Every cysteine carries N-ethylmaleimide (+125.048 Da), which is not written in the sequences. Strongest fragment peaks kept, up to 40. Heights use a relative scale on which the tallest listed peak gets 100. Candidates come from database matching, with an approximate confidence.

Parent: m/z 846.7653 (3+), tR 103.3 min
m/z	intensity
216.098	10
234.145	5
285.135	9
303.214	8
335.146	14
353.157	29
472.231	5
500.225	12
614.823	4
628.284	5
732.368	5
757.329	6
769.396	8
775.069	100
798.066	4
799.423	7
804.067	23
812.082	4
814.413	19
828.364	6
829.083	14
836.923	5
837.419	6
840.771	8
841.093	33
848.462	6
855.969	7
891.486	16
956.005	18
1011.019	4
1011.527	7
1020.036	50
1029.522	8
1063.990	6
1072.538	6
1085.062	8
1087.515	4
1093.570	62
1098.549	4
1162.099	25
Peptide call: SQHFQEALQQLRPSVNEQDRK (secure, 99%)
Calculated mass: 2537.2735 Da
Share of listed intensity explained: 77%
Bond coverage: 10 of 20
Source protein: Smallminded, isoform A (smid, Q9VS62)
Position in protein: 904-924
Organism: Drosophila melanogaster
Labelled peaks: {"y2 +RK": 303.214, "y9": 1072.538, "y10^2 +R": 614.823, "y13^2 +QQL": 799.423, "y14^2 +L": 855.969, "y15^2 +A": 891.486, "y16^2 +E": 956.005, "y17^2 +Q": 1020.036, "y18^2 +F": 1093.570, "y19^2 +H": 1162.099, "y19^3": 775.069, "b2 +SQ": 216.098, "b3 +H": 353.157, "b4 +F": 500.225, "b5 +Q": 628.284, "b6 +E": 757.329, "b7 +A": 828.364, "y17-NH3^2": 1011.527, "y18-NH3^2": 1085.062, "b3-H2O": 335.146, "a4": 472.231, "precursor-NH3^3": 841.093, "int(HF)": 285.135}

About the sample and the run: The specimen is from Drosophila melanogaster. The sample: strain: S2R+; material: cells; genotype: control knockdown (lacZ dsRNA). Digestion protease: trypsin. The instrument in this experiment was Q Exactive Plus; ions were fragmented by HCD.